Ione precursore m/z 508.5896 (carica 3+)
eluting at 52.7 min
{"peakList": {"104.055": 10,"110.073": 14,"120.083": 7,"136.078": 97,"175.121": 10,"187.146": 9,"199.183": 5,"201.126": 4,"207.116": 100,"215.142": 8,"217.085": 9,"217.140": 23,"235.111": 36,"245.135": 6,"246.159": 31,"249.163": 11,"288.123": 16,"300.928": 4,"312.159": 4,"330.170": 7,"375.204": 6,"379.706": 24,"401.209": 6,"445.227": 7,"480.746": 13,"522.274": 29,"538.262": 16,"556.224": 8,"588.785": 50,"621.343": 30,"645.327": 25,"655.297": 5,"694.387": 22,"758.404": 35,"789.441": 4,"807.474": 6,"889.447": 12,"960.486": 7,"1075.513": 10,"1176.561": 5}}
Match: AYITDAMHVFEAR [near certain]
Formula: C68H102N18O20S; Monoisotopic mass: 1522.7238 Da; Error: +15.2 ppm; Share of listed intensity explained: 86%; Protein's organism: Carnobacterium maltaromaticum; Measured neutral mass: 1522.747 Da; Order not shown by the fragments: A1-Y2
Ions assigned: y1 175.121, y2 246.159, y3 375.204, y4 522.274, y5 621.343, y6 758.404, y6++ 379.706, y7 889.447, y7++ 445.227, y8 960.486, y8++ 480.746, y9 1075.513, y9++ 538.262, y10 1176.561, y10++ 588.785, y11++ 645.327, b2 235.111, a2 207.116, internal-IT-CO 187.146, internal-IT 215.142, internal-TD 217.085, internal-TDA 288.123, internal-ITD-H2O 312.159, internal-ITD 330.170, internal-ITDA 401.209, imm. M 104.055, imm. H 110.073, imm. F 120.083, imm. Y 136.078

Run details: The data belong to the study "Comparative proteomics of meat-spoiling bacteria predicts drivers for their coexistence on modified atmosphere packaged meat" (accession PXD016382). Experimental condition: material: bacterial cells; medium: meat simulation medium; time: exponential growth phase. The protease here was trypsin. Instrument: Q Exactive HF-X, HCD.